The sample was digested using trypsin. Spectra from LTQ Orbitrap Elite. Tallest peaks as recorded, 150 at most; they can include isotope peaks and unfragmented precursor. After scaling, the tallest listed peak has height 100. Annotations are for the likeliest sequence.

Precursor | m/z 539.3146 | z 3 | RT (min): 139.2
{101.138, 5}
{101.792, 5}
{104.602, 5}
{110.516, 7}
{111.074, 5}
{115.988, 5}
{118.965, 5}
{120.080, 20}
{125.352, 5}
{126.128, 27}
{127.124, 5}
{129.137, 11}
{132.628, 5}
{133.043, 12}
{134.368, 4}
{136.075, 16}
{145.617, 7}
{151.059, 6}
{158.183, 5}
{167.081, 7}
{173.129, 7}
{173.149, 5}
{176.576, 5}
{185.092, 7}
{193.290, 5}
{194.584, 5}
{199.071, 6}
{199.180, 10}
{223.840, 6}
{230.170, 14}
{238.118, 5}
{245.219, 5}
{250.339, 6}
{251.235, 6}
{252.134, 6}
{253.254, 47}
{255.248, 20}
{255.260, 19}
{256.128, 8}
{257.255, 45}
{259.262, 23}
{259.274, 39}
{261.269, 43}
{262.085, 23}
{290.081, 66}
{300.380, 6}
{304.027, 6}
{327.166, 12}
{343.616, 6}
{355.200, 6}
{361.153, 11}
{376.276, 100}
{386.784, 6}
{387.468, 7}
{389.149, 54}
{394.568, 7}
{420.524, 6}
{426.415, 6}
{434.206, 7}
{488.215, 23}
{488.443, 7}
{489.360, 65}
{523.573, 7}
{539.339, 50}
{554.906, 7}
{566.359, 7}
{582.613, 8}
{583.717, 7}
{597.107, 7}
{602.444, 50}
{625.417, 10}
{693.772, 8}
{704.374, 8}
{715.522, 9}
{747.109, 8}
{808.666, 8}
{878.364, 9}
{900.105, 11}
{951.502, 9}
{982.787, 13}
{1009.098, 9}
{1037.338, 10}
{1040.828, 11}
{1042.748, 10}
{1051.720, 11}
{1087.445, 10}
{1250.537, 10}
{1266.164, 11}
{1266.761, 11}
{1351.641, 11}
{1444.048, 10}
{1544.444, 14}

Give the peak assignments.
376.276 -> y1 | 290.081 -> b2 | 489.360 -> y2 | 389.149 -> b3 | 602.444 -> y3 | 126.128 -> reporter | 262.085 -> a2 | 488.215 -> b4 | 230.170 -> cleaved tag | 327.166 -> int PSAA | 133.043 -> a1 | 129.137 -> reporter | 361.153 -> a3 | 715.522 -> y4 | 256.128 -> int PSA | 355.200 -> int VPSA | 238.118 -> int PSA-H2O | 127.124 -> reporter

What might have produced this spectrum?
C(cam)EVVPSAASLLIK(tmt)
Confidence in the match: confident, 99%

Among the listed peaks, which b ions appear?
b2, b3 and b4.

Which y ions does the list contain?
y1, y2, y3 and y4.

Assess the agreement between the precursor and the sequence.
The calculated m/z is 539.3145, so the error is +0.1 ppm.

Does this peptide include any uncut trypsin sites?
There are none.